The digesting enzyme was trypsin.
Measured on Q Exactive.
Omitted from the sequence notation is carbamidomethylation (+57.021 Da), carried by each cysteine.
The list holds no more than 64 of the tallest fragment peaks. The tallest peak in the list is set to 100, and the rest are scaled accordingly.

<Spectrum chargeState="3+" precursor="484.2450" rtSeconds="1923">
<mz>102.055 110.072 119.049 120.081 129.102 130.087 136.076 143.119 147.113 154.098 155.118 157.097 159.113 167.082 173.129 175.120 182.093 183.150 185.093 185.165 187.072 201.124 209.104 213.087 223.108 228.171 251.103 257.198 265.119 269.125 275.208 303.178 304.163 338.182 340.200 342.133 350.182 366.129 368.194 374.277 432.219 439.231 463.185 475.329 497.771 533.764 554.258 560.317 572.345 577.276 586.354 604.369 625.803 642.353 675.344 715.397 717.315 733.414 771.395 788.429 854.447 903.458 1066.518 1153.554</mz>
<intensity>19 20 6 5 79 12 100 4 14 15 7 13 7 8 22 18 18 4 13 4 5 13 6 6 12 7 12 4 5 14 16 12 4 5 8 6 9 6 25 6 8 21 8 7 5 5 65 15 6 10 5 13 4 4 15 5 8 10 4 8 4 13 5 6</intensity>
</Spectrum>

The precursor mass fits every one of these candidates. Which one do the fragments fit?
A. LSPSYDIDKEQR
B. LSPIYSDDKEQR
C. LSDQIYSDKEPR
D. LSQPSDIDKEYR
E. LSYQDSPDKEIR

The answer is A, LSPSYDIDKEQR. The matched b and y ions number 13 for A, 9 for B, 3 for C, 4 for D and 3 for E.

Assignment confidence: 99%
Assignments: 102.055 imm. E, 136.076 imm. Y, 173.129 a2, 175.120 y1, 201.124 b2, 303.178 y2, 366.129 SYD internal, 432.219 y3, 463.185 PSYD internal, 533.764 y8²⁺, 560.317 y4, 577.276 y9²⁺, 625.803 y10²⁺, 675.344 y5, 771.395 y6-NH3, 788.429 y6, 903.458 y7, 1066.518 y8, 1153.554 y9